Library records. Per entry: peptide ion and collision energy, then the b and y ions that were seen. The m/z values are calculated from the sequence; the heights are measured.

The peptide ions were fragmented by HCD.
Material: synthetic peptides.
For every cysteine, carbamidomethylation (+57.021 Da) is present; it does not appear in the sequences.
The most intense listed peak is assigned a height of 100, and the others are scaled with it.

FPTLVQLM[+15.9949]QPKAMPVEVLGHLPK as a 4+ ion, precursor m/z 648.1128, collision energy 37
147.113[50] <y1> | 244.166[100] <y2> | 245.128[37] <b2> | 332.711[15] <y6++> |
346.176[23] <b3> | 357.250[26] <y3> | 407.234[20] <y11+++> | 459.260[17] <b4> |
494.309[11] <y4> | 544.827[11] <y10++> | 551.330[86] <y5> | 558.329[21] <b5> |
650.360[21] <b11++> | 664.414[65] <y6> | 685.879[68] <b12++> | 686.387[68] <b6> |
751.399[38] <b13++> | 758.439[28] <y14++> | 763.482[42] <y7> | 799.471[24] <b7> |
849.460[14] <b15++> | 892.525[51] <y8> | 1074.565[22] <b9> | 1088.646[19] <y10> |
1219.687[10] <y11>

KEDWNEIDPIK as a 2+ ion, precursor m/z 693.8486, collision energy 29
147.113[32] <y1> | 258.145[5] <b2> | 260.197[7] <y2> | 357.250[100] <y3> |
373.172[12] <b3> | 472.277[13] <y4> | 515.727[3] <b8++> | 559.251[5] <b4> |
564.254[4] <b9++> | 585.361[8] <y5> | 673.294[2] <b5> | 714.403[6] <y6> |
802.337[8] <b6> | 828.446[10] <y7> | 915.421[9] <b7> | 1014.525[16] <y8> |
1030.448[81] <b8> | 1127.500[3] <b9> | 1129.552[23] <y9> | 1240.584[14] <b10> |
1258.595[21] <y10>

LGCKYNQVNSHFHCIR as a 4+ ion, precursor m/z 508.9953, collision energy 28
171.113[11] <b2> | 175.119[4] <y1> | 293.150[1] <y4++> | 366.684[3] <y5++> |
368.676[1] <b6++> | 432.705[4] <b7++> | 433.212[3] <y10+++> | 435.214[6] <y6++> |
448.234[6] <y3> | 478.730[6] <y7++> | 535.751[28] <y8++> | 568.279[13] <y13+++> |
585.293[37] <y4> | 621.623[29] <y14+++> | 622.302[20] <b5> | 640.630[100] <y15+++> |
649.315[6] <y10++> | 706.336[11] <y11++> | 732.361[11] <y5> | 736.345[3] <b6> |
787.868[24] <y12++> | 851.915[9] <y13++> | 864.403[4] <b7> | 869.420[2] <y6> |
1070.495[2] <y8>

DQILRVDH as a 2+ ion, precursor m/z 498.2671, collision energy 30
156.077[81] <y1> | 244.093[100] <b2> | 271.104[20] <y2> | 357.177[16] <b3> |
370.172[8] <y3> | 376.724[20] <y6++> | 440.754[28] <y7++> | 526.273[22] <y4> |
626.362[15] <b5> | 639.357[70] <y5> | 725.430[16] <b6> | 752.441[73] <y6> |
840.457[64] <b7>

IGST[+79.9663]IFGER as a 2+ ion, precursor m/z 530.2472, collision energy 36
171.113[29] <b2> | 175.119[20] <y1> | 258.145[4] <b3> | 304.162[3] <y2> |
311.171[2] <y5++> | 361.183[30] <y3> | 439.159[1] <b4> | 508.251[100] <y4> |
621.336[35] <y5> | 946.403[11] <y8>